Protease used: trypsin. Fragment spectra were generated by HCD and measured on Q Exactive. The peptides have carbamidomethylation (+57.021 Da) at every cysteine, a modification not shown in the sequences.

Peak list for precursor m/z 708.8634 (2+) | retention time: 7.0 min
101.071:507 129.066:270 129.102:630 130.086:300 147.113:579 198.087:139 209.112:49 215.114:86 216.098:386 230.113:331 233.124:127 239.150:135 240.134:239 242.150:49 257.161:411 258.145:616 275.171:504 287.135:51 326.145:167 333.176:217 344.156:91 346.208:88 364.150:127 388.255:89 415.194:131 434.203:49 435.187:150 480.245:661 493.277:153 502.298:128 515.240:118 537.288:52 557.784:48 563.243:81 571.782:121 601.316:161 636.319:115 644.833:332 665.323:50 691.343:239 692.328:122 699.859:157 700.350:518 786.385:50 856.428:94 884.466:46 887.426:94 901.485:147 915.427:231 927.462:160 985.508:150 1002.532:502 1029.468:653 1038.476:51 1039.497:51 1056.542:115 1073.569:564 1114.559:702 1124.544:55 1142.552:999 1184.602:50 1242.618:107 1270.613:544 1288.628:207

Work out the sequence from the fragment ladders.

The precursor at m/z 708.8634, charge 2+, has a neutral mass of 1415.712 Da.

y-ion series, C-terminus onward, starting at 19.018 (water plus a proton):
y1 147.113: +128.095 = K
y2 275.171: +128.058 = Q
y3 388.255: +113.084 = L/I
y4 502.298: +114.043 = N
y? 901.485: +399.187 = a stretch of undetermined residues
y? 1002.532: +101.047 = T
y? 1073.569: +71.037 = A
From the end of the y ladder to the whole peptide (MH+): 343.15 = a stretch of undetermined residues

b series | from N-terminus | start H+ (1.007):
b? 129.066: +128.059 = maybe Q, or A + G; order not shown
b? 216.098: +87.032 = S
b? 344.156: +128.058 = Q
b? 415.194: +71.038 = A
b? 786.385: +371.191 = a stretch of undetermined residues
b? 915.427: +129.042 = E
b? 1029.468: +114.041 = N
b? 1142.552: +113.084 = L/I
b? 1270.613: +128.061 = Q
Final b -> MH+ less water: 128.10 = K

b 786.385 plus y 901.485 differs from the neutral mass plus two protons by 270.14 = maybe N + R; order not shown

That gives <gap 128.059>SQAT<gap 270.14>ENLQK; these steps do not settle the rest. Read L as L or I.

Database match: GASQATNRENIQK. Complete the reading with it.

The gap of 128.059 is GA, calculated 128.059.
The gap of 270.14 is NR, calculated 270.144.
Calculated mass 1415.712 Da; observed 1415.712 Da.

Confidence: 99%
Identified fragments: 147.113: y1 +K; 275.171: y2 +Q; 388.255: y3 +I; 502.298: y4 +N; 901.485: y7 +NRE; 1002.532: y8 +T; 1073.569: y9 +A; 537.288: y9++; 601.316: y10++ +Q; 644.833: y11++ +S; 129.066: b2 +GA; 216.098: b3 +S; 344.156: b4 +Q; 415.194: b5 +A; 786.385: b8 +TNR; 915.427: b9 +E; 1029.468: b10 +N; 515.240: b10++; 1142.552: b11 +I; 571.782: b11++; 1270.613: b12 +Q; 129.102: y1-H2O; 130.086: y1-NH3; 257.161: y2-H2O; 258.145: y2-NH3; 884.466: y7-NH3; 985.508: y8-NH3; 1056.542: y9-NH3; 1184.602: y10-NH3; 636.319: y11-NH3++; 198.087: b3-H2O; 326.145: b4-H2O; 1124.544: b11-H2O; 101.071: a2; 887.426: a9; 1114.559: a11; 1242.618: a12; 699.859: precursor-H2O++; 700.350: precursor-NH3++; 242.150: int(IQ); 287.135: int(ASQ)